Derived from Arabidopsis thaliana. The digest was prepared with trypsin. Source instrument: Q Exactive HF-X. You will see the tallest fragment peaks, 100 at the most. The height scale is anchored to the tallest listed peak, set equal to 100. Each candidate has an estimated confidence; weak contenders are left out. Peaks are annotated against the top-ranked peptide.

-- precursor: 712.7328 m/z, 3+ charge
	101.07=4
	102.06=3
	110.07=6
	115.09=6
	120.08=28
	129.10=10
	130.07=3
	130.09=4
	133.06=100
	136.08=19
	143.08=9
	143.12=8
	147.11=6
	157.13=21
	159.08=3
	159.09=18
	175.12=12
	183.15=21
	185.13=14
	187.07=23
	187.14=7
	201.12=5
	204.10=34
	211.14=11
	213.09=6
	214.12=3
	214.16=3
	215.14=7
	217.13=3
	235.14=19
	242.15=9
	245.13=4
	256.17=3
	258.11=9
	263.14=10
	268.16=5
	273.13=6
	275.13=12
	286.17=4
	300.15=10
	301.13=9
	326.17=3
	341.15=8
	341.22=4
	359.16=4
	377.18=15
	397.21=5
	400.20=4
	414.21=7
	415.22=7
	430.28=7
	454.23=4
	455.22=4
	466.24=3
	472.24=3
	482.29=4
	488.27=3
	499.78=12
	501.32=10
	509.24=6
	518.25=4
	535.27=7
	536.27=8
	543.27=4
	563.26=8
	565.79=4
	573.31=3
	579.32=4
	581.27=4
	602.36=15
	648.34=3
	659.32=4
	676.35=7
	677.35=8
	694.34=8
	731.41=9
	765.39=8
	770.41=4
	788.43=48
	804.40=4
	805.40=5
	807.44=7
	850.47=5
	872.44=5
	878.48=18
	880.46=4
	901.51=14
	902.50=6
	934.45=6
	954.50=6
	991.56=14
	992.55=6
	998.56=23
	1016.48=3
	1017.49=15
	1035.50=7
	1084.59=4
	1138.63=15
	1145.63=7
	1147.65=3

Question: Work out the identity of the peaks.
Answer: [(175.12, "y1 +R"), (430.28, "y4 +AAI"), (501.32, "y5 +A"), (602.36, "y6 +T"), (731.41, "y7 +E"), (788.43, "y8 +G"), (901.51, "y9 +L"), (998.56, "y10 +P"), (499.78, "y10^2"), (1145.63, "y11 +F"), (185.13, "b2 +AL"), (300.15, "b3 +D"), (765.39, "b7"), (878.48, "b8 +L"), (991.56, "b9 +I"), (1138.63, "b10 +F"), (157.13, "a2"), (214.12, "internal AAA"), (256.17, "internal AAI"), (268.16, "internal PLG"), (359.16, "internal GETA"), (397.21, "internal PLGE"), (466.24, "internal INTH"), (102.06, "E immonium"), (110.07, "H immonium"), (120.08, "F immonium")]

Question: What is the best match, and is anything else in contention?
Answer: ALDINTHLIFPLGETAAAIR, probability 99%